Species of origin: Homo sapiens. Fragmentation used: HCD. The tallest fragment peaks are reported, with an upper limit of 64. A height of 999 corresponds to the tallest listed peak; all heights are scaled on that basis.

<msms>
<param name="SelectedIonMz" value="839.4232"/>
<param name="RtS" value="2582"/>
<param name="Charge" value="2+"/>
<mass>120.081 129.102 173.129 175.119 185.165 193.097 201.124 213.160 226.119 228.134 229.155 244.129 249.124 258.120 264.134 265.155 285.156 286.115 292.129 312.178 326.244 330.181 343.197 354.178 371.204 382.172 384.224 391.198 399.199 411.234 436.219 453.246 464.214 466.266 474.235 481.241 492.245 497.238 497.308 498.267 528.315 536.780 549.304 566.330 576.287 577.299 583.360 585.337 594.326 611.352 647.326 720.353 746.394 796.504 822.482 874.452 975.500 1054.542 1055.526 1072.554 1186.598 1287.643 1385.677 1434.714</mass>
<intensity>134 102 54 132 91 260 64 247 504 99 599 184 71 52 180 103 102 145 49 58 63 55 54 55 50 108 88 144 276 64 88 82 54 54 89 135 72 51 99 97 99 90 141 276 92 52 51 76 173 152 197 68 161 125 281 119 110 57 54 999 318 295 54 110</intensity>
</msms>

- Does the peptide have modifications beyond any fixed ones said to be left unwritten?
  Yes. The peptide carries the following: carbamylation on the N-terminus.

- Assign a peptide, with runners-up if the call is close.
  (carb)-TVFTNPTQVATYHR - high

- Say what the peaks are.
  immonium F at 120.081, y1 at 175.119, b2-18 at 226.119, internal-QV at 228.134, b2 at 244.129, internal-FT at 249.124, y2 at 312.178, b3 at 391.198, b4-18 at 474.235, b4 at 492.245, y9^2 at 536.780, y4 at 576.287, y5 at 647.326, y6 at 746.394, y7 at 874.452, y8 at 975.500, y9-18 at 1054.542, y9-17 at 1055.526, y9 at 1072.554, y10 at 1186.598, y11 at 1287.643, y12 at 1434.714

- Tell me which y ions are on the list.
  y1, y2, y4, y5, y6, y7, y8, y9, y10, y11 and y12.

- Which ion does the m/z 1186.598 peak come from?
  m/z 1186.598, ion y10, the last 10 residues (NPTQVATYHR), charge 1+.